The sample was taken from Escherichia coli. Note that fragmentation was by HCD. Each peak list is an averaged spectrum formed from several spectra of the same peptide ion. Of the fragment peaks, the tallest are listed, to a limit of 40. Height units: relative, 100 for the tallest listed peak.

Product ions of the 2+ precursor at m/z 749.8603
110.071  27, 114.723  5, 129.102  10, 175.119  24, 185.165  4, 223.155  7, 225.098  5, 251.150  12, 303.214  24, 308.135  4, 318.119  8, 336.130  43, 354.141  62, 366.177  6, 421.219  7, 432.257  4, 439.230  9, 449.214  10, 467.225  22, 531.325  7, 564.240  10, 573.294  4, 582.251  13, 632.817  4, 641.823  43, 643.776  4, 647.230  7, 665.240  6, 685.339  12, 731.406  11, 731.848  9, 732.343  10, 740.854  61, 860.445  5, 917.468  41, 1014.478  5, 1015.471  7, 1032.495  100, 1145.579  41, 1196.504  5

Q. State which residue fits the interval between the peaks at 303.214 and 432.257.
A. The residue matching the gap of 129.043 is glutamate (E), residue mass 129.043.

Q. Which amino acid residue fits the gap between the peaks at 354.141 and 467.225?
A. Peak-to-peak difference 113.084; matches leucine or isoleucine (L/I), residue mass 113.084.

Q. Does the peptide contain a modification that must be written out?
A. Yes, modified as follows: deamidation on N5.

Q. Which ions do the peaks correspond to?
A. 110.071 imm(H), 175.119 y1, 223.155 internal HL-28, 225.098 internal SH, 251.150 internal HL, 303.214 y2, 336.130 b3-18, 354.141 b3, 366.177 internal HLN(deam), 432.257 y3, 439.230 a4, 449.214 b4-18, 467.225 b4, 531.325 y4, 564.240 b5-18, 573.294 y10^2+, 582.251 b5, 632.817 y11-18^2+, 641.823 y11^2+, 685.339 y12^2+, 731.406 y6, 740.854 prec-18^2+, 860.445 y7, 917.468 y8, 1014.478 y9-18, 1015.471 y9-17, 1032.495 y9, 1145.579 y10, 1196.504 b11

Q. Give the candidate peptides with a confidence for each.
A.
- ESHLN(deam)GEAEVEKR: secure, 99%

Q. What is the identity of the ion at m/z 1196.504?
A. The signal at m/z 1196.504 corresponds to b11, namely the first 11 residues (ESHLNGEAEVE), charge 1+.